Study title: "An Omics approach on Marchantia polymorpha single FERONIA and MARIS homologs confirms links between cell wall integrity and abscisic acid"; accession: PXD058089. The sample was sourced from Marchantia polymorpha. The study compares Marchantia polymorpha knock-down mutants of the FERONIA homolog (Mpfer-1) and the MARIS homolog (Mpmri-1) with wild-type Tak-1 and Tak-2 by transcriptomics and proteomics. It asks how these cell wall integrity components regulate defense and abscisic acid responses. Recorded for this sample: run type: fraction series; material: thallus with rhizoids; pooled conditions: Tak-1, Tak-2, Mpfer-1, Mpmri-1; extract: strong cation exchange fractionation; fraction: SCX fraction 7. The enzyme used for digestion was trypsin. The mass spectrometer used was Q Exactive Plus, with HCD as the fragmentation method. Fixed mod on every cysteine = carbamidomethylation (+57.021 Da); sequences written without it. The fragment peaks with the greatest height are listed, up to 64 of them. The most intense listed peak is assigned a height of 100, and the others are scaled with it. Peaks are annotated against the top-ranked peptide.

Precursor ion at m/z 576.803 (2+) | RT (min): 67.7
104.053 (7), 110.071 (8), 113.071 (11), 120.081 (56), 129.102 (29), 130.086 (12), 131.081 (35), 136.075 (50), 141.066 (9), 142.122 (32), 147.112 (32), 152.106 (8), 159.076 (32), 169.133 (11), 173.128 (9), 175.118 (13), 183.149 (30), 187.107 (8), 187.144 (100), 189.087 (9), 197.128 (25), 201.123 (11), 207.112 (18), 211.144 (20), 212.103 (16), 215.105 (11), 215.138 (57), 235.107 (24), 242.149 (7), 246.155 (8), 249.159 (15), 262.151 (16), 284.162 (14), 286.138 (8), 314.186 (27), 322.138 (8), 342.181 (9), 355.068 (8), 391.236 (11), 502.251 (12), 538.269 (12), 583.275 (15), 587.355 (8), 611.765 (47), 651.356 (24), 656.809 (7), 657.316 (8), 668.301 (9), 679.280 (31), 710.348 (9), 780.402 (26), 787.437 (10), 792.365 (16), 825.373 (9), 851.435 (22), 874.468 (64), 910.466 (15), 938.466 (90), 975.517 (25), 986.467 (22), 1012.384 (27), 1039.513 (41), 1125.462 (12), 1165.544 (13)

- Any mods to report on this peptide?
  Reportable modification: yes; oxidation on M7.

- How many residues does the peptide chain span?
  Number of residues: 10.

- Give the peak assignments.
  * 187.144 = a2+
* 938.466 = y8+
* 874.468 = y8-CH4SO+
* 215.138 = b2+
* 1039.513 = y9+
* 147.112 = y1+
* 129.102 = y1-H2O+
* 780.402 = y6+
* 975.517 = y9-CH4SO+
* 197.128 = b2-H2O+
* 651.356 = y5+
* 851.435 = y7+
* 284.162 = b3-H2O+
* 538.269 = y4+
* 502.251 = b5+
* 130.086 = y1-NH3+
* 391.236 = y3+
* 787.437 = y7-CH4SO+
* 587.355 = y5-CH4SO+
* 104.053 = Imm-M

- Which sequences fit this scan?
  ITSAELM(+15.99)MLK
ID confidence: 95%
Also possible: ITSAELMM(+15.99)LK [5%]
Probably mixed in: VDAMFPDKDFSTEAR/3 at m/z 576.93, with y1+ 175.118, y2+ 246.155, b3+ 286.138, y6+ 710.348, y7+ 825.373, y10+ 1165.544